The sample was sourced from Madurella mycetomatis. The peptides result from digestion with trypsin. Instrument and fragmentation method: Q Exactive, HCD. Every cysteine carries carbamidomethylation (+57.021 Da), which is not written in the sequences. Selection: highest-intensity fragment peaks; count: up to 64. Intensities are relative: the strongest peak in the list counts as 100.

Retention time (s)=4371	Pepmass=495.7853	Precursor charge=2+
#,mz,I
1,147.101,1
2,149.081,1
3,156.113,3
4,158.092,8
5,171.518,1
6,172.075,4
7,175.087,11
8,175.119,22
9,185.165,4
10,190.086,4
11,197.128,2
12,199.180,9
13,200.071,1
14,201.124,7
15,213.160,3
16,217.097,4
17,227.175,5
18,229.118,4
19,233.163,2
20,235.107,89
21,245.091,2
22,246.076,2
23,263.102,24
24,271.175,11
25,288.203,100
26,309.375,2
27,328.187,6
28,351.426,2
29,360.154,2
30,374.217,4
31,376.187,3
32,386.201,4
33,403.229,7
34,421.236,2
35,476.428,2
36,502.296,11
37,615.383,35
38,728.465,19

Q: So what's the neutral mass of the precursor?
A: Neutral mass = 2 × (m/z − 1.00728) = 989.556 Da.

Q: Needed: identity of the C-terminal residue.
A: Arginine, written R.

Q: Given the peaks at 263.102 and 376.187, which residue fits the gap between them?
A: Gap: 113.085 | Match: leucine or isoleucine (L/I) | Residue mass: 113.084

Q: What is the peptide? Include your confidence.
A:
  DFILVDLR (almost certain)

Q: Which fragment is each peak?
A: 175.12 y1 +R, 288.20 y2 +L, 403.23 y3 +D, 502.30 y4 +V, 615.38 y5 +L, 728.47 y6 +I, 263.10 b2 +DF, 376.19 b3 +I, 158.09 y1-NH3, 271.18 y2-NH3, 386.20 y3-NH3, 245.09 b2-H2O, 235.11 a2, 185.17 int. LV-CO, 199.18 int. IL-CO, 201.12 int. DL-CO, 213.16 int. LV, 227.18 int. IL, 229.12 int. DL, 328.19 int. LVD